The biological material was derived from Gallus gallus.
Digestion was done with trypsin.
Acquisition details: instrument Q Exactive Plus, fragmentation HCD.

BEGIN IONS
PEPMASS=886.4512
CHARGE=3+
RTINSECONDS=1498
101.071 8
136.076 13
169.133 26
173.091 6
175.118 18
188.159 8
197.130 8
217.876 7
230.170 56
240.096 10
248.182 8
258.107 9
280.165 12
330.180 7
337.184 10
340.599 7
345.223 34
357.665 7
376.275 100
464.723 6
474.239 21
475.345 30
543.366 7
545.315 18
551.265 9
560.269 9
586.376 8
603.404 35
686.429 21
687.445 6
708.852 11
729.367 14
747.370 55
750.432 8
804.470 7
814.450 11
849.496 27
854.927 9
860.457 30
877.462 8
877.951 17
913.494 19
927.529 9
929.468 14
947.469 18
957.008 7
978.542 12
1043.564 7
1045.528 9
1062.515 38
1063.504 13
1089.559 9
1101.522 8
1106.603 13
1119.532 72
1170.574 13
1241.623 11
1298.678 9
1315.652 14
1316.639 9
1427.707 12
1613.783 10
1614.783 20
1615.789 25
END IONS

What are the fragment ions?
376.275 y1
475.345 y2
603.404 y3
750.432 y4
913.494 y5
1241.623 y8
545.315 b3
747.370 b5
860.457 b6
1062.515 b8
1119.532 b9
1315.652 b11
1615.789 b14
586.376 y3-NH3
849.496 y5-CH4SO
978.542 y6-CH4SO
1106.603 y7-CH4SO
947.469 y15-NH3²⁺
729.367 b5-H2O
929.468 b7-H2O
1101.522 b9-H2O
169.133 internal PV-CO
173.091 internal TA
197.130 internal PV
240.096 internal QE-H2O
258.107 internal QE
101.071 immonium Q
136.076 immonium Y
230.170 cleaved tag

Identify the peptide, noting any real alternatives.
[+229.1629]-SLDSDLSDGPVTAQEYM[+15.9949]QVK[+229.1629], probability 0.99

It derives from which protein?
p95 paxillin-kinase linker (Q9Y621), residues 415 to 434; the same sequence is also encoded elsewhere (other genes: 7).

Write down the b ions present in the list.
b3, b5, b6, b8, b9, b11 and b14.

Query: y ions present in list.
y1, y2, y3, y4, y5 and y8.

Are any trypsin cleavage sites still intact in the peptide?
None present.